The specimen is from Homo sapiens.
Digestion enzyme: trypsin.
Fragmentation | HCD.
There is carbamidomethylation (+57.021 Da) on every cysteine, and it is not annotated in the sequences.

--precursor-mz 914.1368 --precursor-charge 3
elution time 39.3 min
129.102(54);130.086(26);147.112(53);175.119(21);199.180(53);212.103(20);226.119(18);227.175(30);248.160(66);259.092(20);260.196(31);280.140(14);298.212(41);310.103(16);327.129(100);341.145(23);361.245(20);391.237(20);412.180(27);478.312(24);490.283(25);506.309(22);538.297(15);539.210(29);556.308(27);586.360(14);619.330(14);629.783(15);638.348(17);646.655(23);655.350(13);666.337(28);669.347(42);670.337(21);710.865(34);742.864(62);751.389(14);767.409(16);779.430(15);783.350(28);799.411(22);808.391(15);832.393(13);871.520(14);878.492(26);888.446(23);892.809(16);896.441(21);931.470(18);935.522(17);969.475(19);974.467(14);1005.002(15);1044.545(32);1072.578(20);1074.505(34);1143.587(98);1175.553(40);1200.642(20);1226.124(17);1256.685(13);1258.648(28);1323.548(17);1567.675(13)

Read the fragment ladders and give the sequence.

The precursor m/z of 914.1368 at charge 3+ translates to a neutral mass of 2739.389 Da.

From a start of water plus a proton (19.018), the y ions read from the C-terminal end:
y1 147.112: +128.094 = K
y2 248.160: +101.048 = T
y3 361.245: +113.085 = L/I
y4 490.283: +129.038 = E
y5 619.330: +129.047 = E
y ion 1143.587: +524.257 = a gap, not read here
y ion 1256.685: +113.098 = L/I
What remains between the final y ion and the whole peptide (MH+)? 1483.71 = a gap, not read here

b ions read from the N-terminal end; the starting point is a proton (1.007):
b2 227.175: +226.168 = maybe L/I + L/I
b3 298.212: +71.037 = A
b5 506.309: +208.097 = maybe A + H; order not shown
b6 666.337: +160.028 = C(+57.02)
b7 779.430: +113.093 = L/I
b8 878.492: +99.062 = V
b9 935.522: +57.030 = G
b10 1072.578: +137.056 = H
b11 1200.642: +128.064 = Q

From b 1200.642, y 1256.685 and the neutral mass: 284.08 = maybe H + M(+15.99); order not shown

Partial sequence: {226.168}A{208.097}CLVGHQ{284.08}L{524.257}EELTK. L stands for leucine or isoleucine, which have the same mass.

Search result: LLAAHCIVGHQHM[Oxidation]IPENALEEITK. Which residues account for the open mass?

226.168: LL, 226.168 by calculation
208.097: AH, 208.096 by calculation
284.08: HM[Oxidation], 284.094 by calculation
524.257: PENAL, 524.259 by calculation
The peptide's calculated mass is 2739.384 Da.

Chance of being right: 0.99
Identified fragments: y1 at 147.112; y2 at 248.160; y3 at 361.245; y4 at 490.283; y5 at 619.330; y10 at 1143.587; y11 at 1256.685; b2 at 227.175; b3 at 298.212; b5 at 506.309; b6 at 666.337; b7 at 779.430; b8 at 878.492; b9 at 935.522; b10 at 1072.578; b11 at 1200.642; b12++ at 669.347; b13++ at 742.864; b14++ at 799.411; b17++ at 969.475; b18++ at 1005.002; y1-H2O at 129.102; y1-NH3 at 130.086; a2 at 199.180; a5 at 478.312; a6 at 638.348; precursor-CH4SO+++ at 892.809; EE internal at 259.092; AAH internal at 280.140; PEN internal at 341.145; PENA internal at 412.180